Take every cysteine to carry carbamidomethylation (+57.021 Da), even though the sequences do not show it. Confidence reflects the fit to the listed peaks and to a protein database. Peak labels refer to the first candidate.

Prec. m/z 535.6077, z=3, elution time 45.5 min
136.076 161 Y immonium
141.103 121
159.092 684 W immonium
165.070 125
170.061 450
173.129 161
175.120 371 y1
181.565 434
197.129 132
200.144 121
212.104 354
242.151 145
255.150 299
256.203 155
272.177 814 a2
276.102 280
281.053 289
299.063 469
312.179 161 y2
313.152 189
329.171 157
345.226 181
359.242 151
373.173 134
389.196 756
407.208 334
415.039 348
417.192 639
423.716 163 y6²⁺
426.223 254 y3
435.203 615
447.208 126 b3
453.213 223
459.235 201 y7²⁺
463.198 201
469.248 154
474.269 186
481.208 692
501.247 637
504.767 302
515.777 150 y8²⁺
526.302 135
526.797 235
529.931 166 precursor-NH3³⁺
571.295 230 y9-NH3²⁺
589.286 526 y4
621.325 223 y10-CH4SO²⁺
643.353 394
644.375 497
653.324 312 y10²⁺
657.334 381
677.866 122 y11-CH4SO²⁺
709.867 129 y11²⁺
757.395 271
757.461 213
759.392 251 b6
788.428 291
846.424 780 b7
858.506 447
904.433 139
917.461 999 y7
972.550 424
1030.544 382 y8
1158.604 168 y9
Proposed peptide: WIM[Oxidation]QIASK[Acetyl]YNHR
Chance of being right: 0.99
PTMs: oxidation on M3 and acetylation on K8
Molecular formula: C72H109N21O19S
Calculated mass: 1603.7929 Da
Mass error: +5.2 ppm
Matched intensity: 36%
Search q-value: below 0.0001
Taxon: Saccharomyces cerevisiae
Measured neutral mass: 1603.801 Da
Order not shown by the fragments: none

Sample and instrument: The sample analysed here came from Saccharomyces cerevisiae. Recorded for this sample: material: cells; medium: medium lacking leucine and uracil. The digestion used trypsin. Instrument = Orbitrap Eclipse; fragmentation = HCD.